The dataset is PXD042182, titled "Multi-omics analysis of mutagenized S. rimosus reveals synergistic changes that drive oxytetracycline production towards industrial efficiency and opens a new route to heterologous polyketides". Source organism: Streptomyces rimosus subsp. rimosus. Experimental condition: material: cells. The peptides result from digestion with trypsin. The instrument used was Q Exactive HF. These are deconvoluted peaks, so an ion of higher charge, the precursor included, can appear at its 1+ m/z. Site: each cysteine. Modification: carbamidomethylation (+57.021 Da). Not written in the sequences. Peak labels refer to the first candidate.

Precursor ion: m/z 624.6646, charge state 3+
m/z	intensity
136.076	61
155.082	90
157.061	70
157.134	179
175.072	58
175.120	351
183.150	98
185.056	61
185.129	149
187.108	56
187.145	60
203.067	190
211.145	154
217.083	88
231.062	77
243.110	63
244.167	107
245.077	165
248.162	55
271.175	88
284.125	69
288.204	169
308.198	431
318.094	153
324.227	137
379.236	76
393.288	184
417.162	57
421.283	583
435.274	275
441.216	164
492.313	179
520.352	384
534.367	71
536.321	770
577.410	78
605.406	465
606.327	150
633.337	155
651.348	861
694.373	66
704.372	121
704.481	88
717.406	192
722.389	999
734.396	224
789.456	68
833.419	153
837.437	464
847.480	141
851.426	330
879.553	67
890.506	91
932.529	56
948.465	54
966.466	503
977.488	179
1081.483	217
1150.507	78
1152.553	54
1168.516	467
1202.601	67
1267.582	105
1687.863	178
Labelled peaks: a2 at 157.134, internal SD-CO at 175.072, y1 at 175.120, internal PL-CO at 183.150, internal SD-H2O at 185.056, b2 at 185.129, internal VS at 187.108, internal SD at 203.067, internal PL at 211.145, internal DT at 217.083, internal DD at 231.062, internal DE at 245.077, y2-NH3 at 271.175, y2 at 288.204, internal PPL at 308.198, internal SDD at 318.094, internal PLI at 324.227, b4 at 379.236, internal VSDD at 417.162, internal PPLI at 421.283, y3 at 435.274, internal PPLIV at 520.352, y4 at 536.321, a6 at 577.410, b6 at 605.406, y5-H2O at 633.337, y5 at 651.348, y6-H2O at 704.372, b7 at 704.481, y6 at 722.389, y7-H2O at 833.419, y7 at 851.426, y8 at 966.466, y9 at 1081.483, y10-H2O at 1150.507, y10 at 1168.516, y11 at 1267.582, y15 at 1687.863
Putative IDs:
1. LAPPLIVSDDEADTFLR	99%
Modifications: none
Monoisotopic mass: 1870.9676 Da
Precursor mass error: +2.3 ppm
Backbone bonds with an ion: 13 of 16
From protein: Acetylornithine aminotransferase (argD2, A0ABY3ZAG6)
Species: Streptomyces rimosus
Order not shown by the fragments: L1-A2